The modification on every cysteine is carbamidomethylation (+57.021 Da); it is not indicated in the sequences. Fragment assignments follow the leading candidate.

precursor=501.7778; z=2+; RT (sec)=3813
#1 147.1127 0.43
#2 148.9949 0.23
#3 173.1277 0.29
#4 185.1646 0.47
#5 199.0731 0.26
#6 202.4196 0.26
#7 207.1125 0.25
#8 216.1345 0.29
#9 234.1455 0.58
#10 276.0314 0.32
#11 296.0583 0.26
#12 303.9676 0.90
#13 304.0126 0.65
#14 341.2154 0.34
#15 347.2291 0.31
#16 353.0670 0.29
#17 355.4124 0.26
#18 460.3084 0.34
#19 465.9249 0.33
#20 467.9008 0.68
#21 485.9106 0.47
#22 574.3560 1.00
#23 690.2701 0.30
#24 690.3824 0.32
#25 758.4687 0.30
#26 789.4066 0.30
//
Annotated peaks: 147.1127 y1+ +K | 234.1455 y2+ +S | 347.2291 y3+ +L | 460.3084 y4+ +L | 574.3560 y5+ +N | 758.4687 y7+ +AL | 216.1345 y2-H2O+ | 341.2154 LNL internal
Putative peptide: EDALNLLSK
Est. probability: 99%
Molecular formula: C43H75N11O16
Theoretical neutral mass: 1001.5393 Da
Mass error: +1.7 ppm
Intensity explained: 34%
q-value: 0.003
Organism: Danio rerio
Order not shown by the fragments: E1-D2, A3-L4

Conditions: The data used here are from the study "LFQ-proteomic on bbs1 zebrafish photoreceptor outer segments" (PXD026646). Species of origin: Danio rerio. Conditions of this sample: material: photoreceptor outer segments (retina); genotype: wild type sibling; time: adult, 5 months; extract: sucrose gradient enriched outer segments. Digestion protease: trypsin. Spectra were recorded on Q Exactive HF using HCD fragmentation.